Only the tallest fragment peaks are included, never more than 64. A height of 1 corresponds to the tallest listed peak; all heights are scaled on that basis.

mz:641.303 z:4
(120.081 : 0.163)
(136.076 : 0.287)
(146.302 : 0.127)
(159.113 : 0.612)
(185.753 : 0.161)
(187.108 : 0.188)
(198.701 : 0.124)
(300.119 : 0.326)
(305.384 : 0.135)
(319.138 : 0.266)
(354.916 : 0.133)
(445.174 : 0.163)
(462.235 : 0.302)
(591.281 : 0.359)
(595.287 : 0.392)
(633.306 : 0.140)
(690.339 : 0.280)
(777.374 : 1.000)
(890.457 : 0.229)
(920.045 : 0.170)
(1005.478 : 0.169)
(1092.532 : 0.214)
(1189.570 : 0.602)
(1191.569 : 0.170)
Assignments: y3 at 462.235 | y4 at 591.281 | y5 at 690.339 | y6 at 777.374 | y7 at 890.457 | y8 at 1005.478 | y9 at 1092.532 | y10 at 1189.570 | y10^2+ at 595.287 | b2 at 187.108 | a2 at 159.113 | internal-PSD at 300.119 | internal-NGF at 319.138 | immonium F at 120.081 | immonium Y at 136.076
Likeliest peptide: SVSLTC(cam)MINGFYPSDISVEWEK
How sure: 0.90
Alternatives: nothing close
Mods: carbamidomethylation on C6
Formula: C114H172N26O37S2
Share of listed intensity explained: 80%
Order taken from the database: S1-V2, S3-Y12, W20-K22

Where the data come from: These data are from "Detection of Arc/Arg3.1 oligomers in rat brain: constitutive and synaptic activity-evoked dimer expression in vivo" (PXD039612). Taxon: Rattus norvegicus. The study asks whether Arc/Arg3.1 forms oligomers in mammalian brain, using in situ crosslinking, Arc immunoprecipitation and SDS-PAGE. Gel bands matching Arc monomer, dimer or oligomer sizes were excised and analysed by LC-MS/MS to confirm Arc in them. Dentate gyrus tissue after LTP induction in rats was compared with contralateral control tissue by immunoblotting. Digestion protease: trypsin. Recorded with HCD fragmentation (instrument: Orbitrap Exploris 480).